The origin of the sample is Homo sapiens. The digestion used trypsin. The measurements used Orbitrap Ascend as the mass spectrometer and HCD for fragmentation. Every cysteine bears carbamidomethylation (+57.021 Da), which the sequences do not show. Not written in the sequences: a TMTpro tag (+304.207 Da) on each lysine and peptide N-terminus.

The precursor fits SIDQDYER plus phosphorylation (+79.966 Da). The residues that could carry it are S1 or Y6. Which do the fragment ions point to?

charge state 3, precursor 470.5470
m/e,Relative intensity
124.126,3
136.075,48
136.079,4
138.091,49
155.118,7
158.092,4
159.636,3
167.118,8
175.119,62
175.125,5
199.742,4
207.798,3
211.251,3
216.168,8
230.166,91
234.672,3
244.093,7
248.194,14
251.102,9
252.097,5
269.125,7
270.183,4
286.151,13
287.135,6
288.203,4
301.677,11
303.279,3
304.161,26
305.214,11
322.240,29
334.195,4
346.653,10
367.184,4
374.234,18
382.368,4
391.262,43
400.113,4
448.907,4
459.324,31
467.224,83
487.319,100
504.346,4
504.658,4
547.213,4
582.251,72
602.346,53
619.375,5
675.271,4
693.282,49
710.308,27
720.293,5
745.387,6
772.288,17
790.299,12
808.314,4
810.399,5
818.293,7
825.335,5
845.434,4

Answer: S1 (S[+79.9663]IDQDYER). y3 at 467.224, y4 at 582.251 and y5 at 710.308 can be explained by S1 but not by Y6.

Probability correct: 99%
Interpreted peaks: 487.319 is b2-H3PO4; 467.224 is y3; 582.251 is y4; 175.119 is y1; 602.346 is b3-H3PO4; 693.282 is y5-NH3; 136.075 is immonium Y; 710.308 is y5; 304.161 is y2; 286.151 is y2-H2O; 305.214 is whole tag; 346.653 is y5-H2O^2; 244.093 is DQ internal; 287.135 is y2-NH3; 825.335 is y6; 808.314 is y6-NH3; 845.434 is b5-H3PO4; 158.092 is y1-NH3